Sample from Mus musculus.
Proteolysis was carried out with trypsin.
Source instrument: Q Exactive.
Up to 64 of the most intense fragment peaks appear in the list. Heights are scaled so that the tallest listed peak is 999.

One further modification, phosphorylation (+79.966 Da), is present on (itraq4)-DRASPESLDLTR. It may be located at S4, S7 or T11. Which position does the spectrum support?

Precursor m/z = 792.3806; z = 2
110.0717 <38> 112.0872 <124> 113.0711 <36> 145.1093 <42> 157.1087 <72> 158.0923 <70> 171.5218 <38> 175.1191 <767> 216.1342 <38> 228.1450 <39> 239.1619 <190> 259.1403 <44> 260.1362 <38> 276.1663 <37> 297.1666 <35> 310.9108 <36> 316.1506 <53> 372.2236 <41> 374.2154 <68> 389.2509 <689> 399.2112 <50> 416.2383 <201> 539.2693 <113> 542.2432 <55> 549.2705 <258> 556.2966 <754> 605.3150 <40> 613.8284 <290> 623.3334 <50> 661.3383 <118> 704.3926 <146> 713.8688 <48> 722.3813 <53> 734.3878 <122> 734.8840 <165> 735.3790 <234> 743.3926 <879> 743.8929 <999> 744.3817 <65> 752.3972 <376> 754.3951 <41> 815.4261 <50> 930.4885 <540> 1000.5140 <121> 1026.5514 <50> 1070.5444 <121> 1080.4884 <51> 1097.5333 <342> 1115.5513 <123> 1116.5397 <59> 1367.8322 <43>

The peptide is (itraq4)-DRAS(ph)PESLDLTR, with the modification on S4. Checked against y6 at 704.3926 and y8 at 930.4885: S4 fits, no fit for S7. For y3 at 389.2509, y6 at 704.3926 and y8 at 930.4885, S4 gives a match and placement on T11 gives none.

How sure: very strong
Explained peaks:
imm(R-NH3): 112.0872
whole tag: 145.1093
y1-H2O: 157.1087
y1-NH3: 158.0923
y1: 175.1191
internal-RA: 228.1450
y2-NH3: 259.1403
b1: 260.1362
y2: 276.1663
internal-SLD: 316.1506
y3-NH3: 372.2236
y3: 389.2509
b2-NH3: 399.2112
b2: 416.2383
internal-PESLD: 542.2432
b9-H3PO4++: 549.2705
b4-H3PO4: 556.2966
y11-H3PO4++: 613.8284
y6: 704.3926
precursor-H3PO4++: 743.3926
precursor-H3PO4++ 13C: 743.8929
y7-H2O: 815.4261
y8: 930.4885
y10-H3PO4: 1070.5444
b8: 1080.4884
b9-H3PO4: 1097.5333